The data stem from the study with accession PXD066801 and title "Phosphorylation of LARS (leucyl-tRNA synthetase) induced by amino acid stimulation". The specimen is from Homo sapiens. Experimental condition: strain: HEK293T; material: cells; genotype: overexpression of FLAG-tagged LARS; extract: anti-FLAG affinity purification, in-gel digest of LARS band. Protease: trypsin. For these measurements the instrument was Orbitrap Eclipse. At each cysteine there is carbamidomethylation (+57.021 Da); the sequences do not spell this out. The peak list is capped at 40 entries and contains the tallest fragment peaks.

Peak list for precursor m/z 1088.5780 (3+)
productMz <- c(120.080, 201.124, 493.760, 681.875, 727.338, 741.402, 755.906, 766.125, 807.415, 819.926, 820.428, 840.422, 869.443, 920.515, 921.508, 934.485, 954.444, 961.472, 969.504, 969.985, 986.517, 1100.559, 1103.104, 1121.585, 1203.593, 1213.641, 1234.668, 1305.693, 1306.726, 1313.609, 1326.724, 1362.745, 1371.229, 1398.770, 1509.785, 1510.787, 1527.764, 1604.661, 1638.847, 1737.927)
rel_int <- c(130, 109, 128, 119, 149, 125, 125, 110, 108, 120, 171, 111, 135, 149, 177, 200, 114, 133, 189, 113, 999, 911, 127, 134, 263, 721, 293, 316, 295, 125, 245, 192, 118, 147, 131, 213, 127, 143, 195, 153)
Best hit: LNLIHSEISNLAGFEVEAIINPTNADIDLK (confidence 90%)
Modified residues: none
Calculated mass: 3262.7085 Da
Precursor mass error: +1.1 ppm
Bonds covered: 12 of 29
Source protein: Isoform 2 of Core histone macro-H2A.1 (MACROH2A1, O75367-1)
Residues: 197-226
Organism: Homo sapiens
Observed mass: 3262.712 Da
Ions assigned:
m/z 120.080: imm(F)
m/z 201.124: internal-IS
m/z 493.760: y9++
m/z 681.875: b13++
m/z 819.926: b15++
m/z 820.428: b15++ isotope
m/z 869.443: y16-NH3++
m/z 920.515: b8
m/z 969.504: b18++
m/z 986.517: y9
m/z 1100.559: y10
m/z 1121.585: b10
m/z 1213.641: y11
m/z 1234.668: b11
m/z 1305.693: b12
m/z 1326.724: y12
m/z 1362.745: b13
m/z 1509.785: b14
m/z 1510.787: b14 isotope
m/z 1638.847: b15
m/z 1737.927: b16